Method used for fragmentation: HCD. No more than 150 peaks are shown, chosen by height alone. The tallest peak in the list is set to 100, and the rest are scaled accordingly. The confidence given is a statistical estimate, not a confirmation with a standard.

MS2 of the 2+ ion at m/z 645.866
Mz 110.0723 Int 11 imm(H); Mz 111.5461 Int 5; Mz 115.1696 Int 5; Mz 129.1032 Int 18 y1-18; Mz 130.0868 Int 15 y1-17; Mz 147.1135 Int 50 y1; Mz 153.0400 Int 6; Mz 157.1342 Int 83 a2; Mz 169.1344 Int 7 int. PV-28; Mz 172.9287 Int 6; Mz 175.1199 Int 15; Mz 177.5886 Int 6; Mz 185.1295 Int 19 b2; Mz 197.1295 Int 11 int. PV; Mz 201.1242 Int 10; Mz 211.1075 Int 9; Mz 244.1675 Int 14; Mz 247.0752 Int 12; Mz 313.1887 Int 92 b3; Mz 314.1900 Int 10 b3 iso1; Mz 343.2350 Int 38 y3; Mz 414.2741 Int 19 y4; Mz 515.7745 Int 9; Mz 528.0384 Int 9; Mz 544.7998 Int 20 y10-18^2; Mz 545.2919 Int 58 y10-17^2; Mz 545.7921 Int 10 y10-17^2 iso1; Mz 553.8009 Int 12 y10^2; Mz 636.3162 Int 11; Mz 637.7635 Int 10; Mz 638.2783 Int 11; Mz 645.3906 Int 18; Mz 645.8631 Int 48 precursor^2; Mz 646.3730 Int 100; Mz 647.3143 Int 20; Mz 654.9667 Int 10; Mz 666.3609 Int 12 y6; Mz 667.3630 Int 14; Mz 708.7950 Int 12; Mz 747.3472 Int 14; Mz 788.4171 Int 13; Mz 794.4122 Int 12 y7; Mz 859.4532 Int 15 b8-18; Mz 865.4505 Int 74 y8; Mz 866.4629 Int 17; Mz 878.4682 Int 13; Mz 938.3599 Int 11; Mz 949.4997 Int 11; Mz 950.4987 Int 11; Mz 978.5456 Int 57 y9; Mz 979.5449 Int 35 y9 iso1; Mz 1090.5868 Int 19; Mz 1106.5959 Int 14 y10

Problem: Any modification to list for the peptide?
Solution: No modification to report.

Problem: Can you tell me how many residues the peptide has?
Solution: It contains 12 residues.

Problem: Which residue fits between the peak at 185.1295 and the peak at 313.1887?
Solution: They sit 128.0592 apart, and that matches glutamine (Q) (residue mass 128.0586).

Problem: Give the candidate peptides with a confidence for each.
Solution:
1) AIQIAQHDAPVK (0.99)